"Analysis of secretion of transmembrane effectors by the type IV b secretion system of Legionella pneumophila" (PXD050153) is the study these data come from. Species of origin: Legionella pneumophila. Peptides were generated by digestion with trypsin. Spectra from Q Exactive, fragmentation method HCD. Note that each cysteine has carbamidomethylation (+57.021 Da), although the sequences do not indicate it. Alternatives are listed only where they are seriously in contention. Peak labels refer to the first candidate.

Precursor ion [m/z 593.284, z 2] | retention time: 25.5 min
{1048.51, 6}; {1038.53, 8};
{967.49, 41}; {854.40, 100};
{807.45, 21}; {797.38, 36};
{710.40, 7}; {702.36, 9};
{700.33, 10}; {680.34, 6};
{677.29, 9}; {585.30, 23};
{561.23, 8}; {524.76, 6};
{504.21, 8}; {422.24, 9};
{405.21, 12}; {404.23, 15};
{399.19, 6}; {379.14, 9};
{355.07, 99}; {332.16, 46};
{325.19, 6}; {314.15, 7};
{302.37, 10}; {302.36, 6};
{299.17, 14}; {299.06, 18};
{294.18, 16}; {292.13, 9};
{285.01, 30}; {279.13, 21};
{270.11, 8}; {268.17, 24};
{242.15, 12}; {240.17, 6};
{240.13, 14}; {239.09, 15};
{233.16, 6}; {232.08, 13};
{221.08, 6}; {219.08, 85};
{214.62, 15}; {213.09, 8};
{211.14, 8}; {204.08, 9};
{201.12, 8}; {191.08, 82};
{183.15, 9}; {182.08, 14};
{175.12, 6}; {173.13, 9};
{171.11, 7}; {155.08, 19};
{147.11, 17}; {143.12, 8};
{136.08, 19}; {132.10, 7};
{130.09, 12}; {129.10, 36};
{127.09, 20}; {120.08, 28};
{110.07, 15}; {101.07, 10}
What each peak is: y1 (147.11), y2 (294.18), y3 (422.24), y4 (585.30), y5 (700.33), y6 (797.38), y6(2+) (399.19), y7 (854.40), y8 (967.49), y9 (1038.53), b2 (219.08), b3 (332.16), y1-18 (129.10), y1-17 (130.09), y3-18 (404.23), y3-17 (405.21), b2-64 (155.08), b3-64 (268.17), b3-18 (314.15), b4-64 (325.19), a2 (191.08), int LG-28 (143.12), int LG (171.11), int PD (213.09), int ALG (242.15), int GPD (270.11), int YQ (292.13), int PDYQ (504.21), immonium Q (101.07), immonium F (120.08), immonium Y (136.08)
Candidates:
  M[Oxidation]ALGPDYQFK | high
Mods: oxidation on M1
Calculated monoisotopic mass: 1184.5536 Da
Matched intensity: 61%
Cleavages seen: 9 of 9
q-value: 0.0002
Protein: D-alanyl-D-alanine carboxypeptidase (dacB, A0A128MI71)
Location: 78-87
Species: Legionella pneumophila
Neutral mass: 1184.553 Da
Specificity: one end was not made by the enzyme